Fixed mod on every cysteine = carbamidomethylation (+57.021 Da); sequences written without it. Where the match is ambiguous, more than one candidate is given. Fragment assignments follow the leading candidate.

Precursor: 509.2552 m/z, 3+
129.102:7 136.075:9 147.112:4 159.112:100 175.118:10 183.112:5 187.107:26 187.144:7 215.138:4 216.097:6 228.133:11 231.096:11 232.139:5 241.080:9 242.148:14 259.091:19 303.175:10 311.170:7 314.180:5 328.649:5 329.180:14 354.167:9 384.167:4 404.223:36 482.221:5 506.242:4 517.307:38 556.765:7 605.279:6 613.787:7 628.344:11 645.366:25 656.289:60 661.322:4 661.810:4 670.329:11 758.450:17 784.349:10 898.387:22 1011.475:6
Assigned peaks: [(159.112, "a2"), (175.118, "y1"), (187.107, "b2"), (187.144, "int TL-CO"), (215.138, "int TL"), (216.097, "int NT"), (228.133, "int LN"), (311.170, "int LNT-H2O"), (328.649, "y5++"), (329.180, "int LNT"), (384.167, "y6-NH3++"), (506.242, "y8++"), (556.765, "y9++"), (605.279, "y10-NH3++"), (613.787, "y10++"), (656.289, "y5"), (661.322, "y11-H2O++"), (661.810, "y11-NH3++"), (670.329, "y11++"), (784.349, "y6"), (898.387, "y7"), (1011.475, "y8")]
Possible identities:
#1 SVLNTLNQPCSHR, secure, 99%
Modified residues: only the fixed ones | Calculated mass: 1524.7467 Da | Precursor error: -1.9 ppm | Matched intensity: 58% | Cleavages seen: 8 of 12 | Protein: Adenomatous polyposis coli protein-related protein 1 (apr-1, Q21227) | Measured neutral mass: 1524.744 Da

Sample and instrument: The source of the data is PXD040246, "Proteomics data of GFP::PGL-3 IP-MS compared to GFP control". The specimen is from Caenorhabditis elegans. Cleavage enzyme: trypsin. Spectra from Orbitrap Exploris 480, fragmentation method HCD.